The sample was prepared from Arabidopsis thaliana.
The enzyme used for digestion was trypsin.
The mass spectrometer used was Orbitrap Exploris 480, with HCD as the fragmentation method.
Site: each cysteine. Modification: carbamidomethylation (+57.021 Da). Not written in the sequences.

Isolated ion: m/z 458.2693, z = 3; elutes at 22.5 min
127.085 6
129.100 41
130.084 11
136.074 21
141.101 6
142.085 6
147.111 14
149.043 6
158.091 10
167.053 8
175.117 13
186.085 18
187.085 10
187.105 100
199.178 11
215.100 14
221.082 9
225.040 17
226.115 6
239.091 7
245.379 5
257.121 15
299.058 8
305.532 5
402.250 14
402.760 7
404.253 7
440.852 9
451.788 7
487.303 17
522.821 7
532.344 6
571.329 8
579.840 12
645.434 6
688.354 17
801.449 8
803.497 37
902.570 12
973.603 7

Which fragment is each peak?
y1 175.12, y3 404.25, y4 532.34, y5 645.43, y7 803.50, y7(2+) 402.25, y8 902.57, y8(2+) 451.79, y9 973.60, y9(2+) 487.30, y10(2+) 522.82, y11(2+) 579.84, b2 215.10, y1-17 158.09, y11-17(2+) 571.33, a2 187.11, internal NA 186.09, internal NAA 257.12

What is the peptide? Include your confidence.
DVNAAVGTIKTKR, 99%

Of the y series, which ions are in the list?
y1, y3, y4, y5, y7, y8, y9, y10 and y11.

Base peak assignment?
The annotation at m/z 187.105 is a2, which stands for the first 2 residues (DV), charge 1+, minus CO.